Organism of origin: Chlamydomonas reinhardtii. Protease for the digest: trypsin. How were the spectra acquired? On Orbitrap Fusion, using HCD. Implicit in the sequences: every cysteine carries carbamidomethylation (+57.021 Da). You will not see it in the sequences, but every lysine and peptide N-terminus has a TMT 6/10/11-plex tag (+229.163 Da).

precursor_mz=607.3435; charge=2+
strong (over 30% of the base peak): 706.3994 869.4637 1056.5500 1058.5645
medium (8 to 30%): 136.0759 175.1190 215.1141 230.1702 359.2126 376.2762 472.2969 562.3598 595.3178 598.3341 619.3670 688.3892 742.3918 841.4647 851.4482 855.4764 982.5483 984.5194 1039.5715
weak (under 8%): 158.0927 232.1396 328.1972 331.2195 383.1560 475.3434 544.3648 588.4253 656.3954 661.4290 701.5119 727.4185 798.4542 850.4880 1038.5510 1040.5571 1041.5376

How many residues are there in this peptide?
8 residues in total.

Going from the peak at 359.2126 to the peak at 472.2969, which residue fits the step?
The distance between the peaks is 113.0843, which fits the residue mass of leucine or isoleucine (L/I), 113.0841.

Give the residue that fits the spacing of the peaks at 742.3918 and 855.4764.
The match is leucine or isoleucine (L/I): gap 113.0846, residue mass 113.0841.

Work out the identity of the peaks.
175.12,y_1 +R
232.14,y_2 +G
595.32,y_5 +SYI
742.39,y_6 +F
855.48,y_7 +L
359.21,b_1 +E
472.30,b_2 +L
619.37,b_3 +F
706.40,b_4 +S
869.46,b_5 +Y
982.55,b_6 +I
1039.57,b_7 +G
158.09,y_1-NH3
215.11,y_2-NH3
328.20,y_3-NH3
688.39,b_4-H2O
851.45,b_5-H2O
331.22,a_1
841.46,a_5
598.33,prec-H2O++
136.08,immonium Y
230.17,cleaved tag

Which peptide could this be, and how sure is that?
1. ELFSYIGR: near certain, 99%

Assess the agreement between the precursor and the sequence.
m/z (calc) = 607.3426; error = +1.6 ppm.